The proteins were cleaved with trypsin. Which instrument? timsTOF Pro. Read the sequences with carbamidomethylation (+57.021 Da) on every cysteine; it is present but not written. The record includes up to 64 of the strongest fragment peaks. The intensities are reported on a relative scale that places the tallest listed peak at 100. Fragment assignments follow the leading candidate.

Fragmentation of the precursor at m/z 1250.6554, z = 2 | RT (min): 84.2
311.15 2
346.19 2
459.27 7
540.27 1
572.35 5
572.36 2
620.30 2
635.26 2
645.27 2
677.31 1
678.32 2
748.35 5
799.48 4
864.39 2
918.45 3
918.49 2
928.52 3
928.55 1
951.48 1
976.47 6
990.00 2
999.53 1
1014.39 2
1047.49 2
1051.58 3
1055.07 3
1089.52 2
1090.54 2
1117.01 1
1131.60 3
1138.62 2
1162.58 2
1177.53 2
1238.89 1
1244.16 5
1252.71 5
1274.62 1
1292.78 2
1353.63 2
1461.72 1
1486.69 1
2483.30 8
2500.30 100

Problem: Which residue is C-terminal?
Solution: That is arginine (R).

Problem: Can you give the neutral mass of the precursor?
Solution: Multiplying (m/z − 1.00728) by 2 gives a neutral mass of 2499.296 Da.

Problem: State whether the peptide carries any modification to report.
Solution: No modifications to list.

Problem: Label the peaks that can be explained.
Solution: 346.19 -> y3, 459.27 -> y4, 572.35 -> y5, 620.30 -> b5, 677.31 -> b6, 748.35 -> b7, 799.48 -> y7, 928.52 -> y8, 976.47 -> b9, 990.00 -> y19-NH3^2, 1055.07 -> y20^2, 1089.52 -> b10, 1274.62 -> b12, 2500.30 -> p

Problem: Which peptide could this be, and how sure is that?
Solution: LDYIDGADLIANNAIEQVILNGR (high)

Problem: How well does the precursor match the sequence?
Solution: Using the theoretical m/z of 1250.6557, one obtains an error of -0.3 ppm.

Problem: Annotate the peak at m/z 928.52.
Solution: mz=928.52; ion=y8; description=the last 8 residues (EQVILNGR), charge 1+